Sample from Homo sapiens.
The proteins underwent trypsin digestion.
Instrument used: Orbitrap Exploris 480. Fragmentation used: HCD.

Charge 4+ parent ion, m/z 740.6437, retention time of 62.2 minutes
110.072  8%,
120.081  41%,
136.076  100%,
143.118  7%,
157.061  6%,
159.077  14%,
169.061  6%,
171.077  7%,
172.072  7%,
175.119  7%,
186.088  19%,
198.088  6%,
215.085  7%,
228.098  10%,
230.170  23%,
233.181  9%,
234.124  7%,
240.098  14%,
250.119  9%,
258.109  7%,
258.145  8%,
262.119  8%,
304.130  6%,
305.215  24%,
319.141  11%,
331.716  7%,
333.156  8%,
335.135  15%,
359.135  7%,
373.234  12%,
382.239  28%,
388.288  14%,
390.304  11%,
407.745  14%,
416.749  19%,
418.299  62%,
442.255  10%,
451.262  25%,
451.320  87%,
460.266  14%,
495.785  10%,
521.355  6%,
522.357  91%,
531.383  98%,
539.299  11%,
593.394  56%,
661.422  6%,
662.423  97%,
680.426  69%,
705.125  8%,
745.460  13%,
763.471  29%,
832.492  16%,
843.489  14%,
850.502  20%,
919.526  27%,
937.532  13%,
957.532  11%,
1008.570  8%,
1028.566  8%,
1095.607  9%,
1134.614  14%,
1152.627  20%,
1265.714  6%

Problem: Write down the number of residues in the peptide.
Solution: A total of 23 residues.

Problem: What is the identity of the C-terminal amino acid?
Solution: Lysine (K)

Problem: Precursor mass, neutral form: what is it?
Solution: Result 2958.546 Da; calc: (m/z − 1.00728) × 4.

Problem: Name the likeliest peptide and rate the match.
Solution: [TMTpro]-IIMTSSASGIYGNFGQANYSAAK[TMTpro]
Confidence: 0.99

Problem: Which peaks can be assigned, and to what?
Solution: 120.081 imm(F) | 136.076 imm(Y) | 159.077 int SA | 172.072 int GN | 186.088 int GQ | 234.124 int NF-CO | 258.145 int SGI | 262.119 int NF | 305.215 whole tag | 319.141 int GNF | 333.156 int FGQ | 335.135 int YGN | 390.304 a1 | 418.299 b1 | 451.320 y1 | 522.357 y2 | 531.383 b2 | 593.394 y3 | 662.423 b3 | 680.426 y4 | 745.460 b4-H2O | 763.471 b4 | 832.492 b5-H2O | 843.489 y5 | 850.502 b5 | 919.526 b6-H2O | 937.532 b6 | 957.532 y6 | 1008.570 b7 | 1028.566 y7 | 1095.607 b8 | 1134.614 b9-H2O | 1152.627 b9 | 1265.714 b10

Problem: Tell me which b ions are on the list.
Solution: b1, b2, b3, b4, b5, b6, b7, b8, b9 and b10.